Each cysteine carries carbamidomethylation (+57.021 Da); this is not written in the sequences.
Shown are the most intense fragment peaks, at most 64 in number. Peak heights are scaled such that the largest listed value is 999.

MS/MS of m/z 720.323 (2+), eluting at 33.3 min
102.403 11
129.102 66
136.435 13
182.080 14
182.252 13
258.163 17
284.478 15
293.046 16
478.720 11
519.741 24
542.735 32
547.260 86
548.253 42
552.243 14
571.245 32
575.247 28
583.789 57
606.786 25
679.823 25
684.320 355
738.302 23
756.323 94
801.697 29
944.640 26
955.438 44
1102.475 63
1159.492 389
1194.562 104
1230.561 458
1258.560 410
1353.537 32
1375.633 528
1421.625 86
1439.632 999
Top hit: FRQDHPSSM(ox)GVY
Assignment confidence: confident
Alternative assignments: none
Modifications: oxidation on M9
Formula: C62H90N18O20S
Bond coverage: 6 of 11
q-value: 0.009
Measured neutral mass: 1438.631 Da
Residues the ladder does not order: F1-D4, P6-S8
Annotated peaks: 182.080 = y1; 756.323 = y7; 547.260 = b4; 684.320 = b5; 955.438 = b8; 1102.475 = b9; 1159.492 = b10; 1258.560 = b11; 542.735 = b9-H2O 2+; 571.245 = b10-H2O 2+; 1194.562 = b11-CH4SO; 1230.561 = a11; 1439.632 = precursor; 575.247 = internal PSSM(ox)GV

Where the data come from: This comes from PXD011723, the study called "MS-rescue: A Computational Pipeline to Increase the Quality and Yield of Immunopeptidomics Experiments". The sample was prepared from Homo sapiens. Detergent lysis, W6/32 anti-HLA class I immunoprecipitation, acid elution, reversed-phase prefractionation pooled into two fractions (odd/even), nano-UPLC-MS/MS on Orbitrap Fusion Lumos, unspecific cleavage, label-free. Proteolytic digestion was not part of the sample preparation. The data come from Orbitrap Fusion Lumos.